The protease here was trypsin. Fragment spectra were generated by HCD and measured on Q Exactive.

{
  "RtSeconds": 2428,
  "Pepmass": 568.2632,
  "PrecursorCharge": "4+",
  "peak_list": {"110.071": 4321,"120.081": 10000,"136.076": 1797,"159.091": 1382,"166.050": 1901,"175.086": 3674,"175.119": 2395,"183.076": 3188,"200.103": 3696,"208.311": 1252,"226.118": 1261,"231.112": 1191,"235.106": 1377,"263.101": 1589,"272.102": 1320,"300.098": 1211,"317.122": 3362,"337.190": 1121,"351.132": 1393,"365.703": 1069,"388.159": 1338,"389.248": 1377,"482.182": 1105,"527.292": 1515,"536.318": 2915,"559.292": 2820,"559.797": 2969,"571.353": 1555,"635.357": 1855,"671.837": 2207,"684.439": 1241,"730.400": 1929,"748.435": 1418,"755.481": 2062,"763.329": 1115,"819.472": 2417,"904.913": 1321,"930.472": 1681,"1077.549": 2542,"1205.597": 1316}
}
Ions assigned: 120.08 -> imm F | 110.07 -> imm H | 200.10 -> b_2 | 183.08 -> b_2-NH3 | 536.32 -> y_4 | 1077.55 -> y_9 | 175.12 -> y_1 | 671.84 -> y_11^2 | 730.40 -> y_6 | 136.08 -> imm Y | 930.47 -> y_8 | 263.10 -> int FD | 235.11 -> int FD-CO | 389.25 -> y_3 | 388.16 -> int SYH | 904.91 -> y_15^2 | 1205.60 -> y_10 | 337.19 -> y_5^2 | 365.70 -> y_6^2
Best hit: AQFDTDSYHQFAEGHFLTR (very strong)
Mods: none; Chemical formula: C102H140N28O32; Monoisotopic mass: 2269.0188 Da; Cleavages seen: 11 of 18; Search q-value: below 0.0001; Measured neutral mass: 2269.024 Da; Residues the ladder does not order: A1-Q2, F3-D4, T5-Y8, A12-E13, L17-T18